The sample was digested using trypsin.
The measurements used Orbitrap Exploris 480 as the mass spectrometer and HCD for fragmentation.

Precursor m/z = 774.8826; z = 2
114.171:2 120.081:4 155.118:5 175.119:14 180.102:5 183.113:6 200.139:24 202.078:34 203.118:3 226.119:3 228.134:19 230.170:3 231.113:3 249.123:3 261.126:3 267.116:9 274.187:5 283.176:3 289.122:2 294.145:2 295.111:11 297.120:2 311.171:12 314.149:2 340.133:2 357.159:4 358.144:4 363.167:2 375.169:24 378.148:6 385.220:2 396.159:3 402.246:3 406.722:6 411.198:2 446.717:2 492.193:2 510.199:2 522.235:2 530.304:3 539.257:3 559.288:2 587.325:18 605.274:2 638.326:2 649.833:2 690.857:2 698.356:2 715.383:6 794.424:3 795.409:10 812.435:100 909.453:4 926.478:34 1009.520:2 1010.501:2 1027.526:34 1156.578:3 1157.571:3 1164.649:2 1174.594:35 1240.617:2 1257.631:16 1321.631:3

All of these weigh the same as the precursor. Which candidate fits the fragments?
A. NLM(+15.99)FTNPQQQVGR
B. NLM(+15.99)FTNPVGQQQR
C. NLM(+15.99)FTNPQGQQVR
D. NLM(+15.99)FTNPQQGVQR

C; NLM(+15.99)FTNPQGQQVR. For the b and y ions, the match counts are 12 for A, 12 for B, 15 for C and 13 for D.

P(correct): 99%
Fragment matches: y1 +R = 175.119, y2 +V = 274.187, y3 +Q = 402.246, y4 +Q = 530.304, y5 +G = 587.325, y6 +Q = 715.383, y7 +P = 812.435, y7^2+ = 406.722, y8 +N = 926.478, y9 +T = 1027.526, y10 +F = 1174.594, y11 +M(+15.99) = 1321.631, b2 +NL = 228.134, b3 +M(+15.99) = 375.169, b4 +F = 522.235, y3-NH3 = 385.220, y6-NH3 = 698.356, y7-NH3 = 795.409, y8-NH3 = 909.453, y9-H2O = 1009.520, y9-NH3 = 1010.501, y10-H2O = 1156.578, y10-NH3 = 1157.571, y11-CH4SO = 1257.631, b3-CH4SO = 311.171, b3-H2O = 357.159, b3-NH3 = 358.144, b5-CH4SO = 559.288, b5-H2O = 605.274, a2 = 200.139, PQ internal = 226.119, FT-H2O internal = 231.113, FT internal = 249.123, LM(+15.99) internal = 261.126, M(+15.99)F-CO internal = 267.116, M(+15.99)F internal = 295.111, FTN internal = 363.167, M(+15.99)FT-H2O internal = 378.148, M(+15.99)FT internal = 396.159, PQGQ internal = 411.198, M(+15.99)FTN internal = 510.199, PQGQQ internal = 539.257, PQGQQV internal = 638.326, F immonium = 120.081